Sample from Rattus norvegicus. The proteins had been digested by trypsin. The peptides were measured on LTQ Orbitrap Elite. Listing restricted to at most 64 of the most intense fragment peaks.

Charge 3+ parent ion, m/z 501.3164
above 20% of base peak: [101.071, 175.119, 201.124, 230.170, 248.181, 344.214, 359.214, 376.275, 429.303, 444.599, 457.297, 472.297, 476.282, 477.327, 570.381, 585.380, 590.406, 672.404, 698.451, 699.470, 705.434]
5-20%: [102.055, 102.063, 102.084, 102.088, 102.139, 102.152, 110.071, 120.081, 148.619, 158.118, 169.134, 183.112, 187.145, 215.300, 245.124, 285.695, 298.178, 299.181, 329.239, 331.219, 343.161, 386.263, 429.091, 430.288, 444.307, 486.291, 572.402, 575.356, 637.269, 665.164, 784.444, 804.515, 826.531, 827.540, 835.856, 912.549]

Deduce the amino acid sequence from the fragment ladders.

Precursor (3+) at m/z 501.3164: neutral mass 1500.927 Da.

y series, read from the C-terminus, starting from water plus a proton (19.018):
y1 376.275: +357.257 = K(+229.16)
y2 477.327: +101.052 = T
y3 590.406: +113.079 = L/I
y4 705.434: +115.028 = D
y5 804.515: +99.081 = V
Last y ion to MH+: 697.42 = residues left unassigned

Start at 1.007 (a proton) and follow the b series from the N-terminus:
b1 344.214: +343.207 = N with the terminal +229.16
b2 457.297: +113.083 = L/I
b3 570.381: +113.084 = L/I
b4 698.451: +128.070 = Q
b6 912.549: +214.098 = maybe D + V; order not shown
From the final b ion to the full peptide (MH+, water subtracted): 571.38 = residues left unassigned

Sequence matched: (+229.16)-NLLQVDLTK(+229.16) (theoretical mass 1500.928 Da). Telling L from I takes more than these masses.

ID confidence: 0.99
Explained peaks: Q immonium (101.071), tag ion (230.170), int(QVD) (343.161), b1 (344.214), y1 (376.275), a2 (429.303), b2 (457.297), y2 (477.327), b3 (570.381), y3-H2O (572.402), y3 (590.406), b4 (698.451), y4 (705.434), y5 (804.515), b6 (912.549)